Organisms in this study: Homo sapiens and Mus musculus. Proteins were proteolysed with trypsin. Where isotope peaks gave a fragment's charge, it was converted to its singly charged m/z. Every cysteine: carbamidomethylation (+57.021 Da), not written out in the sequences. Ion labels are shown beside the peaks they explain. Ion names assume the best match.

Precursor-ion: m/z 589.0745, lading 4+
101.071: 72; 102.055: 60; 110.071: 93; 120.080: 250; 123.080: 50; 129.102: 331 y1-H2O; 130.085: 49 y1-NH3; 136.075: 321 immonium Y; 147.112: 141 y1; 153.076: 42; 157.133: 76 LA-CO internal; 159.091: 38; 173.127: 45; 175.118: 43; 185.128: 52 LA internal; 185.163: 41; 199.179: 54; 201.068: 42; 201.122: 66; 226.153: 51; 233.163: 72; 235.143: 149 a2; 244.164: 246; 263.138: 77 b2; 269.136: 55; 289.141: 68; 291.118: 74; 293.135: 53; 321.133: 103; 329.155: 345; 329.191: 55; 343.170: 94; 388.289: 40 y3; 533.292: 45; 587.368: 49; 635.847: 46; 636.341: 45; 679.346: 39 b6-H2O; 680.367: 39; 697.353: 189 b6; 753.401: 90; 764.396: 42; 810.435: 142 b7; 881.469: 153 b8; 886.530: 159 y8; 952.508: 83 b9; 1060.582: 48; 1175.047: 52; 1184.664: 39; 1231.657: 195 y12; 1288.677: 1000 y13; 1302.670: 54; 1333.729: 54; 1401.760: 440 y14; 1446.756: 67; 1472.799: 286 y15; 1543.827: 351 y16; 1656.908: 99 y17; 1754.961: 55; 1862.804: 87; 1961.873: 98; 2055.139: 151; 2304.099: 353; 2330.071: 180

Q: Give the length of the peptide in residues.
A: Residues: 23.

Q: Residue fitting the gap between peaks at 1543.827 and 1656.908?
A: Taking the difference yields 113.081, in agreement with leucine or isoleucine (L/I), residue mass 113.084.

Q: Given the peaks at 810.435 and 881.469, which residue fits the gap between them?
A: The residue matching the gap of 71.034 is alanine (A), residue mass 71.037.

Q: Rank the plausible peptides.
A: YVASYLLAALGGNSSPSAKDIKK
Confidence in the match: very high

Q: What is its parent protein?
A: Large ribosomal subunit protein P2 (RPLP2, P05387, Homo sapiens), residues 3 to 25 (shared; other genes: 2).